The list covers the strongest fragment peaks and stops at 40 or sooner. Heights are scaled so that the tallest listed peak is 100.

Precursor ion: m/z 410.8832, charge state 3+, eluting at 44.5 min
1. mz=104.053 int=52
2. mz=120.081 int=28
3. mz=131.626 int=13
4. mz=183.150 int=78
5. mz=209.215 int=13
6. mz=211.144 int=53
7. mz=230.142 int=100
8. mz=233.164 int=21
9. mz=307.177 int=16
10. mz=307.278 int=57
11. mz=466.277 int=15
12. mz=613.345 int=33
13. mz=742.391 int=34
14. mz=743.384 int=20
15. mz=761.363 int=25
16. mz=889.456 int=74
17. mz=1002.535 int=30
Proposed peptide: MPLFEFYRK [almost certain, 99%]
Calculated mass: 1229.6267 Da
Precursor error: +0.9 ppm
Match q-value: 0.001
Precursor neutral mass: 1229.628 Da
Fragment matches:
* 104.05 = Imm-M
* 120.08 = Imm-F
* 183.15 = internal PL-CO
* 211.14 = internal PL
* 307.18 = y4^2
* 466.28 = y3
* 613.35 = y4
* 742.39 = y5
* 889.46 = y6
* 1002.54 = y7

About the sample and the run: Taxonomy: Ixodes ricinus. The study asks whether mouse blood proteins taken up by Ixodes ricinus larvae persist through moulting into nymphs and during later starvation, which is relevant to alpha-Gal sensitisation by ticks. Larvae were fed on mice and moulted into nymphs, and pooled nymphs were analysed at 0, 10 and 20 weeks of starvation. Unfed larvae served as the negative control. Proteins were cut into peptides with trypsin. MS instrument: Q Exactive HF | fragmentation: HCD.